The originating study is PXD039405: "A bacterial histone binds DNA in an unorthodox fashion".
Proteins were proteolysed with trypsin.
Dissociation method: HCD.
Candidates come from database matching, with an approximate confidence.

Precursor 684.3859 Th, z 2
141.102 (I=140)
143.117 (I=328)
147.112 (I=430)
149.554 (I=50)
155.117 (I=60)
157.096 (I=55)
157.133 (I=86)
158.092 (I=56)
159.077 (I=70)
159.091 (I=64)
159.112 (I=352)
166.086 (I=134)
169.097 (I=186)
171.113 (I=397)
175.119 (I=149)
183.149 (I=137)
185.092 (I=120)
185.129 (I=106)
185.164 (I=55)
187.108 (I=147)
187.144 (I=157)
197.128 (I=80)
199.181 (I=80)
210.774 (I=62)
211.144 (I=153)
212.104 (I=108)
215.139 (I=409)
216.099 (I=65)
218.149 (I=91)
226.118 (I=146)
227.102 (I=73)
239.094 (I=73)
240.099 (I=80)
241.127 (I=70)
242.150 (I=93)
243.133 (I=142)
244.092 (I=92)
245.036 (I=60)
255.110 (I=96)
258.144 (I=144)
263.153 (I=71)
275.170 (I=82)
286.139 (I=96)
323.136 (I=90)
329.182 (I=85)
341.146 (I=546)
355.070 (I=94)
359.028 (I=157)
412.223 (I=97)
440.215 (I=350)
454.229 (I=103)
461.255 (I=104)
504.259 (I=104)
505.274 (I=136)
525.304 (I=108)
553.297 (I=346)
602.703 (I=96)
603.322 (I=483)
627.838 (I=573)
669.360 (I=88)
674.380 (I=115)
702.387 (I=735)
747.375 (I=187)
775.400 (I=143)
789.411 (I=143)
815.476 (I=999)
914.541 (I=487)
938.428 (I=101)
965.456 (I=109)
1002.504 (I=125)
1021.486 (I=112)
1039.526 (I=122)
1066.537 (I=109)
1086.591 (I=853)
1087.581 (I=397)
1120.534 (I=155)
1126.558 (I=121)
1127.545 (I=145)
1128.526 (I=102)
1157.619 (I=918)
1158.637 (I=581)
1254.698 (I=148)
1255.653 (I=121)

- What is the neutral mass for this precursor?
  Using (m/z − 1.00728) × 2, the mass is 1366.757 Da.

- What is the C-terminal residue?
  Arginine, written R.

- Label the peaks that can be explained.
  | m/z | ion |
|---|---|
| 175.119 | y_1 +R |
| 504.259 | y_4 +NNT |
| 603.322 | y_5 +V |
| 702.387 | y_6 +V |
| 815.476 | y_7 +L |
| 914.541 | y_8 +V |
| 1086.591 | y_10 +GD |
| 1157.619 | y_11 +A |
| 627.838 | y_12++ +P |
| 211.144 | b_2 +IP |
| 454.229 | b_5 +AGD |
| 553.297 | b_6 +V |
| 158.092 | y_1-NH3 |
| 183.149 | a_2 |
| 525.304 | a_6 |
| 226.118 | int. PAG |
| 244.092 | int. AGD |
| 341.146 | int. PAGD |
| 440.215 | int. PAGDV |

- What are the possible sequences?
  IPAGDVLVVNNTR (prob. 0.99)